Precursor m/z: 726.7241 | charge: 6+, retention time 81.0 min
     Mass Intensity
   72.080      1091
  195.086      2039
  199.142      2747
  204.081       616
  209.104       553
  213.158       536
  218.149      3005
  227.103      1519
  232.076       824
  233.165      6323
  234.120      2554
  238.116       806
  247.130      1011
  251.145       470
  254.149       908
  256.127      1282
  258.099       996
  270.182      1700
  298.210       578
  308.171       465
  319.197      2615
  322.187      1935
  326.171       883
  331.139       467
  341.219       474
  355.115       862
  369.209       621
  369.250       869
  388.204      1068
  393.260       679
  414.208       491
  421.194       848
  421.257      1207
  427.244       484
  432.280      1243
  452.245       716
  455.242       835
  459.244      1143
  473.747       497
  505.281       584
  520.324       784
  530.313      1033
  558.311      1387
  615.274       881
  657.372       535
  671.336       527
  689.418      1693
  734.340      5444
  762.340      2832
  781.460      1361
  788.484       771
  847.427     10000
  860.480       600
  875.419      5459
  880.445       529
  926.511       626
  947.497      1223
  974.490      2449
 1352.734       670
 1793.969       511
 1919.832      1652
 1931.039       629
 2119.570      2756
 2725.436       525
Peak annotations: 218.149 -> y_2 | 319.197 -> y_3 | 432.280 -> y_4 | 689.418 -> y_7 | 788.484 -> y_8 | 1793.969 -> y_17 | 1931.039 -> y_18 | 2725.436 -> y_26 | 455.242 -> b_4 | 615.274 -> b_5 | 762.340 -> b_6 | 875.419 -> b_7 | 974.490 -> b_8 | 421.257 -> y_9-18(2+) | 558.311 -> y_11-17(2+) | 233.165 -> a_2 | 427.244 -> a_4 | 734.340 -> a_6 | 847.427 -> a_7 | 238.116 -> int(PSA-18) | 256.127 -> int(PSA) | 270.182 -> int(VVA) | 298.210 -> int(VVV) | 308.171 -> int(LGH) | 322.187 -> int(AIH) | 326.171 -> int(PEV) | 355.115 -> int(GHC(cam)) | 369.209 -> int(PSAL) | 369.250 -> int(VVVA) | 459.244 -> int(AIHH) | 72.080 -> imm. V
Plausible peptides:
  FLGHC(cam)FLVVVAIHHPSALTPEVHASLDKFLC(cam)AVGTVLTAK (90%)
PTMs: carbamidomethylation on C5 and carbamidomethylation on C31 | Elemental formula: C201H316N52O52S2 | Calculated monoisotopic mass: 4354.3123 Da | Precursor error: -2.6 ppm | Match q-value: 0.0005

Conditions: The proteins underwent trypsin digestion. Source instrument: timsTOF HT.